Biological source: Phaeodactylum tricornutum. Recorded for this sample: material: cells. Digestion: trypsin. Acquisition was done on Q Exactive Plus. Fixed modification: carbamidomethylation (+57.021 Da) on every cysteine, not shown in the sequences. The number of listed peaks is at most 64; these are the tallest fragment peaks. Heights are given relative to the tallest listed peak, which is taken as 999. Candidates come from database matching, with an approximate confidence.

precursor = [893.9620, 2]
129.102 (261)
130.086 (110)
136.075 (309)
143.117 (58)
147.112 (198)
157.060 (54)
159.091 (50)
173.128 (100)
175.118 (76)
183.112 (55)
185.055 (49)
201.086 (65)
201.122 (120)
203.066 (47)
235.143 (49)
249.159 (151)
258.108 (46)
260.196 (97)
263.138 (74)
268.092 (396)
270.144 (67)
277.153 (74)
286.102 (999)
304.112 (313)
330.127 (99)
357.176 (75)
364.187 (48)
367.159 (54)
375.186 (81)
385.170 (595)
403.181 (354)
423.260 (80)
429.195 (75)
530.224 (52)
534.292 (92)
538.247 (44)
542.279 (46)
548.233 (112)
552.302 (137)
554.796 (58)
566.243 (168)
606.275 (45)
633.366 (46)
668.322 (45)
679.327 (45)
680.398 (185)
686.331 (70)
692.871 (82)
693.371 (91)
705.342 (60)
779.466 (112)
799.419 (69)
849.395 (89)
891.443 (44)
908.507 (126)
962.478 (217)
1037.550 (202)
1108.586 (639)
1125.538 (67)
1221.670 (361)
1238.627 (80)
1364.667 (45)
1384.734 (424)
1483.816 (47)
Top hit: DSTVYIAEEVKEYLK, 99%
Modified residues: none
Chemical formula: C81H127N17O28
Calculated monoisotopic mass: 1785.9036 Da
Error: +3.2 ppm
Protein: Clathrin heavy chain (CHC, B7G4Y3)
Observed mass: 1785.909 Da
Stretches of unproven order: D1-S2
Peaks accounted for: 147.112 y1 +K, 260.196 y2 +L, 423.260 y3 +Y, 552.302 y4 +E, 680.398 y5 +K, 779.466 y6 +V, 908.507 y7 +E, 1037.550 y8 +E, 1108.586 y9 +A, 554.796 y9²⁺, 1221.670 y10 +I, 1384.734 y11 +Y, 692.871 y11²⁺, 203.066 b2 +DS, 304.112 b3 +T, 403.181 b4 +V, 566.243 b5 +Y, 679.327 b6 +I, 1364.667 b12, 129.102 y1-H2O, 130.086 y1-NH3, 534.292 y4-H2O, 185.055 b2-H2O, 286.102 b3-H2O, 385.170 b4-H2O, 548.233 b5-H2O, 375.186 a4, 538.247 a5, 173.128 int. TV-CO, 183.112 int. TV-H2O, 201.086 int. AE, 201.122 int. TV, 235.143 int. VY-CO, 249.159 int. YI-CO, 263.138 int. VY, 277.153 int. YI, 330.127 int. AEE, 364.187 int. TVY, 429.195 int. AEEV, 136.075 immonium Y, 693.371 y11²⁺ 13C